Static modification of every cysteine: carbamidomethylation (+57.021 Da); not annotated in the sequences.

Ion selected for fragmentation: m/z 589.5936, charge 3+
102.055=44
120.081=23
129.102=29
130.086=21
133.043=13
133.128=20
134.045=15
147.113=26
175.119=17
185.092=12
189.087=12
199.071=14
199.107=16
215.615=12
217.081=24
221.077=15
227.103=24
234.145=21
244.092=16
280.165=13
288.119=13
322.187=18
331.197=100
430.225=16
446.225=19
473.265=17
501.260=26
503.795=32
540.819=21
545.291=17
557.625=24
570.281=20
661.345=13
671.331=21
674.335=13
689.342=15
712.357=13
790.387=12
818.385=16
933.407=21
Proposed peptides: {"RLCASTEDCEVDPSK": "99%"}
Elemental formula: C69H115N21O29S2; Calculated monoisotopic mass: 1765.7611 Da; Intensity explained: 62%; Taxon: Homo sapiens
Marked peaks: y3 at 331.197; E immonium at 102.055; y1-18 at 129.102; y1 at 147.113; b4 at 501.260; y1-17 at 130.086; b6-18 at 671.331; b8 at 933.407; y2 at 234.145; b5-18 at 570.281; y4 at 446.225; y5 at 545.291; a4 at 473.265; b7 at 818.385; b3 at 430.225; b6 at 689.342; y6 at 674.335; C(cam) immonium at 133.043; a6 at 661.345; int(PS) at 185.092; b3^2+ at 215.615; int(ST) at 189.087; a7 at 790.387

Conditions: Source species: Homo sapiens. Conditions of this sample: material: T lymphocyte nuclei; extract: TiO2 phosphopeptide enrichment; silac mix: resting vs IL-2 stimulated 5 min. The proteins had been digested by trypsin. The technique used to fragment the peptides was HCD.